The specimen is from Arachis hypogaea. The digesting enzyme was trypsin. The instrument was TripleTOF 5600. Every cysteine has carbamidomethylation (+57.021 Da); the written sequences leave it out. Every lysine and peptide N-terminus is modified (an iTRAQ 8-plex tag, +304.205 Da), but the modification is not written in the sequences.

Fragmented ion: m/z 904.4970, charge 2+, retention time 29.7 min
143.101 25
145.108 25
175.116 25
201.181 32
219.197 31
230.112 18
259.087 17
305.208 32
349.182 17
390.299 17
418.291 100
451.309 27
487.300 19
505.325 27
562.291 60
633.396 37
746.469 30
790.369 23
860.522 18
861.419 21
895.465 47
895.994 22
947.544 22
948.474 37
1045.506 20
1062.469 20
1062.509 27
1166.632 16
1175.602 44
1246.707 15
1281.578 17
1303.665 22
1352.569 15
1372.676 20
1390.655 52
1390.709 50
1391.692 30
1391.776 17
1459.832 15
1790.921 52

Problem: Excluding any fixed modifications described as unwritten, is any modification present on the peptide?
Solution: No modifications to list.

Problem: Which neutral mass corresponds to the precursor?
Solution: 1806.979 Da, which is the difference m/z − 1.00728 multiplied by 2.

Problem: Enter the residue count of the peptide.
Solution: A total of 14 residues.

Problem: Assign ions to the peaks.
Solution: 175.12: y1+ | 349.18: y3+ | 562.29: y5+ | 948.47: y9+ | 1062.51: y10+ | 1175.60: y11+ | 1303.67: y12+ | 1390.71: y13+ | 418.29: b1+ | 505.33: b2+ | 633.40: b3+ | 746.47: b4+ | 860.52: b5+ | 947.54: b6+ | 1246.71: b9+ | 1459.83: b11+ | 1045.51: y10-NH3+ | 1372.68: y13-H2O+ | 390.30: a1+ | 895.99: prec-NH3++

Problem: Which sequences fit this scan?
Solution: ISQLNSAIDNVSSR
Chance of being right: 99%

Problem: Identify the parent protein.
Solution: Low-density receptor-like protein (Ahy_A05g024897, A0A445D7H1), residues 130 to 143.

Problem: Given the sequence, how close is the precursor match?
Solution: The calculated m/z is 904.4944, so the error is +2.9 ppm.